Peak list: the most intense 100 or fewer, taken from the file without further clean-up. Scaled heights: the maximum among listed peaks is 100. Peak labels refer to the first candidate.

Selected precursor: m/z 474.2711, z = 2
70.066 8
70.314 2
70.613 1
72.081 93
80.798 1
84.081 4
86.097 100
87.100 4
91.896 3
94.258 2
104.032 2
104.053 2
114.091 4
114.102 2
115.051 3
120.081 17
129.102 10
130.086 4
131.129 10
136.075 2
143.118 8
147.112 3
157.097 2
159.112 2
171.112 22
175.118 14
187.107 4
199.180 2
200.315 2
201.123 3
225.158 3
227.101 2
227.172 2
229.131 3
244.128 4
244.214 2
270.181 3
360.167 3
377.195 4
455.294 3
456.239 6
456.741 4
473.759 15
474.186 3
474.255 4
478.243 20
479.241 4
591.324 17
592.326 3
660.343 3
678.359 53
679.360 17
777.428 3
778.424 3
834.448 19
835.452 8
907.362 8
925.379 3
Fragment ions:
ion	m/z
y1 +R	175.118
y3 +MA	377.195
y4 +T	478.243
y5 +L	591.324
y6 +S	678.359
y7 +V	777.428
y8 +G	834.448
b2 +LG	171.112
b3 +V	270.181
y2-NH3	229.131
y3-NH3	360.167
y6-H2O	660.343
a2	143.118
GV-CO internal	129.102
GV internal	157.097
VS-CO internal	159.112
VS internal	187.107
SL internal	201.123
GVS internal	244.128
imm. V	72.081
imm. L/I	86.097
imm. M	104.053
imm. L/I iso1	87.100
y5 iso1	592.326
y6 iso1	679.360
y8 iso1	835.452
Top candidate: LGVSLTMAR
Est. probability: 99%
Mods: none
Formula: C40H74N12O12S
Monoisotopic mass: 946.5270 Da
Precursor mass error: +0.7 ppm
Bond coverage: 7 of 8
Species: Homo sapiens

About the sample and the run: The biological source of the sample is Homo sapiens. Experimental condition: material: cultured cells; fraction: HILIC fraction 7. Peptides were produced with trypsin as the protease. Fragmented using HCD.